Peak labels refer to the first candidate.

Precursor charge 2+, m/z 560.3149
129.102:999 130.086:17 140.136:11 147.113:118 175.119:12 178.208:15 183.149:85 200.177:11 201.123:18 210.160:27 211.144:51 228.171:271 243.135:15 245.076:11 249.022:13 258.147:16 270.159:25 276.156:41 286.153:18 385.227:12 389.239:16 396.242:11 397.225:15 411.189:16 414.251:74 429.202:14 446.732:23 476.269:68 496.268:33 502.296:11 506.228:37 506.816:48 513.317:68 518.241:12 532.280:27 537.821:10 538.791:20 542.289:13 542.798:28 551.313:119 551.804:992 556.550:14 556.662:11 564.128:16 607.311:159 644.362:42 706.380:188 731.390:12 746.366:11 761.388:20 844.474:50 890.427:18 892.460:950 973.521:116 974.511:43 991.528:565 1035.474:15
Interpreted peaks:
147.11: y1 +K
276.16: y2 +E
389.24: y3 +L
476.27: y4 +S
607.31: y5 +M
706.38: y6 +V
892.46: y7 +W
446.73: y7++
991.53: y8 +V
496.27: y8++
228.17: b2 +KV
414.25: b3 +W
513.32: b4 +V
644.36: b5 +M
731.39: b6 +S
844.47: b7 +L
973.52: b8 +E
129.10: y1-H2O
130.09: y1-NH3
258.15: y2-H2O
210.16: b2-H2O
211.14: b2-NH3
396.24: b3-H2O
397.23: b3-NH3
200.18: a2
551.31: precursor-H2O++
551.80: precursor-NH3++
201.12: int. SL
243.14: int. LE
286.15: int. VW
Assignment: KVWVMSLEK (99%)
Modifications: none
Observed mass: 1118.615 Da
Residues whose order the peaks leave open: none

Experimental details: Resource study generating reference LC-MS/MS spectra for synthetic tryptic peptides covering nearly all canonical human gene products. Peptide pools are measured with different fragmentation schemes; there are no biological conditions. Sample details: run type: standard. Fragmentation technique: HCD. The peptides are synthetic standards.